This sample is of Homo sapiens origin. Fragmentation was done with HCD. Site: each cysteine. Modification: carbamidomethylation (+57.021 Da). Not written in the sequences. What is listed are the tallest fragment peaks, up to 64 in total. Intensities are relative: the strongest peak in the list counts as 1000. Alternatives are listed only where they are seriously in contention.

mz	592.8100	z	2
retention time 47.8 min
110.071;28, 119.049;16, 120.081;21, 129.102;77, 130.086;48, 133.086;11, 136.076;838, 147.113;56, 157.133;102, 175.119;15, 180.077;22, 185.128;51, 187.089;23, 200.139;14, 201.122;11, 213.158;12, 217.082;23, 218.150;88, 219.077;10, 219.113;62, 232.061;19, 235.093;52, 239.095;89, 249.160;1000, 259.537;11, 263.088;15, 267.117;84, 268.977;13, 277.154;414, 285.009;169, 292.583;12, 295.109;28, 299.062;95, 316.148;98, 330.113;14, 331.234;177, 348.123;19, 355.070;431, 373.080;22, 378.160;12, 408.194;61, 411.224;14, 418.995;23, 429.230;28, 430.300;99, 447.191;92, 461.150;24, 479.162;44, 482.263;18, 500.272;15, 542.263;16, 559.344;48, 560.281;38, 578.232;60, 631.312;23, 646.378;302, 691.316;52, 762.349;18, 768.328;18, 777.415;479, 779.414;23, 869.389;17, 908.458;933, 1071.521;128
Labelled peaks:
y1-18: 129.102
y1-17: 130.086
immonium Y: 136.076
y1: 147.113
int(LA-28): 157.133
int(LA): 185.128
y2-18: 200.139
y2-17: 201.122
int(VL): 213.158
int(SE): 217.082
y2: 218.150
int(MM-28): 235.093
a2: 249.160
int(MM): 263.088
int(YM-28): 267.117
b2: 277.154
int(YM): 295.109
int(SEV): 316.148
int(MSE-18): 330.113
y3: 331.234
int(MSE): 348.123
b3: 408.194
y4: 430.300
int(MSEV): 447.191
int(MMSE): 479.162
y5: 559.344
y6: 646.378
y7: 777.415
y8: 908.458
y9: 1071.521
Potential peptides:
- LYMMSEVLAK	0.90
Modified residues: none; Formula: C53H89N11O15S2; Calculated mass: 1183.5981 Da; Mass error: +6.2 ppm; Explained intensity: 79%; Bonds covered: 9 of 9; Precursor neutral mass: 1183.605 Da